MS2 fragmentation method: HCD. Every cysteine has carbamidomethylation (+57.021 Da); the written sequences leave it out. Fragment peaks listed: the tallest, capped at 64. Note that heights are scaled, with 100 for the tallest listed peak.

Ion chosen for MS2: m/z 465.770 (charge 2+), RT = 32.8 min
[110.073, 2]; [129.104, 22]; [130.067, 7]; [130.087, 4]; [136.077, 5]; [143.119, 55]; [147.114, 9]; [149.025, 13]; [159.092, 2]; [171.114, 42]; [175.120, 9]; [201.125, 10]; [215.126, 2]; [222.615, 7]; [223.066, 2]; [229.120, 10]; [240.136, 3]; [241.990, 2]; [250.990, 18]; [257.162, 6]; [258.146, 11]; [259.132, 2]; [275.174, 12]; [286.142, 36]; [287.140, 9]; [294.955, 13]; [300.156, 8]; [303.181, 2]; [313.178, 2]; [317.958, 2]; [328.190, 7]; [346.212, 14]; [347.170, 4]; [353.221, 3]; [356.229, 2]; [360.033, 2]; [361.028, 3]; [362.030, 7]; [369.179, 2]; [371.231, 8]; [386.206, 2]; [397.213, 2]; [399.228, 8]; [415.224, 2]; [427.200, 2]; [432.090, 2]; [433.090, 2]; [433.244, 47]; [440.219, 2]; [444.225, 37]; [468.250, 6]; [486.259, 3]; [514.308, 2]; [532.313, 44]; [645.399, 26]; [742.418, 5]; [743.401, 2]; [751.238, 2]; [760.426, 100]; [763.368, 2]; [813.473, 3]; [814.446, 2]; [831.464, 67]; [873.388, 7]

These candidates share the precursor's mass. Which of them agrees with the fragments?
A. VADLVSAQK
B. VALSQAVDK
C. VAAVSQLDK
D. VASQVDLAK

A fits best.

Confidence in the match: 0.99
Peak assignments:
760.43	y7
831.46	y8
143.12	a2
433.24	y4
532.31	y5
171.11	b2
286.14	b3
645.40	y6
129.10	y1-H2O
346.21	y3
275.17	y2
258.15	a3
201.13	int DL-CO
229.12	int DL
147.11	y1
287.14	int SAQ
300.16	int ADL
371.23	a4
399.23	b4
328.19	int DLV
257.16	y2-H2O
742.42	y7-H2O
130.09	y1-NH3
743.40	y7-NH3
415.22	int DLVS
814.45	y8-NH3
386.21	int VSAQ
514.31	y5-H2O